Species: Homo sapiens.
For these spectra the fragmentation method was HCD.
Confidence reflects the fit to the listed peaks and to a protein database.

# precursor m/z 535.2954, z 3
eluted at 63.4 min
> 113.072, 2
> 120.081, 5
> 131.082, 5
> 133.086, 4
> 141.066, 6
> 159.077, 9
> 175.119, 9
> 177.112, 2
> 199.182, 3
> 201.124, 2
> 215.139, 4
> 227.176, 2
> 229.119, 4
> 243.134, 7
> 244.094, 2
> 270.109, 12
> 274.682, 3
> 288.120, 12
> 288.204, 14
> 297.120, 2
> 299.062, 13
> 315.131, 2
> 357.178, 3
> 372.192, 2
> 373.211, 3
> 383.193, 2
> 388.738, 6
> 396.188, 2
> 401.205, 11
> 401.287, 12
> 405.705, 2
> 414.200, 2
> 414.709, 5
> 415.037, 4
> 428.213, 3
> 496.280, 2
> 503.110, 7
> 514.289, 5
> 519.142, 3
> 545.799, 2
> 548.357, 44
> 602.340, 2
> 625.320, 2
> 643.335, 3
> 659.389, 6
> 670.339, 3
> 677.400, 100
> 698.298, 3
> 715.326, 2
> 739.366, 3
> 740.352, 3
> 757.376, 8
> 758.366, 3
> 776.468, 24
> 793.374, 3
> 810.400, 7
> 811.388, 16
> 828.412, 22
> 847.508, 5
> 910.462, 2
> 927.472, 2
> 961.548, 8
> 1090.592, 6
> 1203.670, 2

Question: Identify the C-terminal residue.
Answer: R = arginine.

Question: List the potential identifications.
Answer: GTEIIENAVEFILR 99%

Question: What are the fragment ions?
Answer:
120.081: immonium F
131.082: a2+
141.066: b2-H2O+
159.077: b2+
175.119: y1+
199.182: internal II-CO
201.124: internal VE-CO
215.139: internal EI-CO
227.176: internal II
229.119: internal VE
243.134: internal EI
244.094: internal EN
270.109: b3-H2O+
274.682: y4++
288.120: b3+
288.204: y2+
297.120: internal ENA-H2O
315.131: internal ENA
357.178: internal IEN
373.211: a4+
383.193: b4-H2O+
388.738: y6++
401.205: b4+
401.287: y3+
414.200: internal ENAV
428.213: internal IENA
496.280: b5-H2O+
514.289: b5+
545.799: y9++
548.357: y4+
602.340: y10++
625.320: b6-H2O+
643.335: b6+
659.389: y5-H2O+
677.400: y5+
739.366: b7-H2O+
740.352: b7-NH3+
757.376: b7+
776.468: y6+
810.400: b8-H2O+
811.388: b8-NH3+
828.412: b8+
847.508: y7+
910.462: b9-NH3+
927.472: b9+
961.548: y8+
1090.592: y9+
1203.670: y10+

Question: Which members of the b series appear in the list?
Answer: b2, b3, b4, b5, b6, b7, b8 and b9.

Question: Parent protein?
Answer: Uncharacterized protein C5orf46 (C5orf46, Q6UWT4), residues 53 to 66.